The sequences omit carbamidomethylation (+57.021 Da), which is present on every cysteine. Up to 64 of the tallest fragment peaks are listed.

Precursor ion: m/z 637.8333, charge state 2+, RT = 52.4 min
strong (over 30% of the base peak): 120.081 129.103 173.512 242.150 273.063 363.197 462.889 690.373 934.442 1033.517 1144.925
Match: LQVDEVLDSTR
Posterior probability: 0.90
Modified residues: none
Monoisotopic mass: 1273.6514 Da
Precursor error: +0.5 ppm
Matched intensity: 59%
Backbone bonds with an ion: 4 of 10
Species: Aspergillus fumigatus
Precursor neutral mass: 1273.652 Da
Peak labels:
242.150 b(2)
363.197 y(3)
690.373 y(6)
934.442 y(8)
1033.517 y(9)

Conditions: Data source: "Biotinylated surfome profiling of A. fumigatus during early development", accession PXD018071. Sample origin: Aspergillus fumigatus CEA10. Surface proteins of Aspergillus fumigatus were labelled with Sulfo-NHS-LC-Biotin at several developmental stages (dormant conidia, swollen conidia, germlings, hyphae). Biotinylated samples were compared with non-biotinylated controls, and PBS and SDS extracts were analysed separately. The sample: strain: CEA10; extract: SDS buffer extract. The proteins had been digested by trypsin. The data come from Q Exactive HF.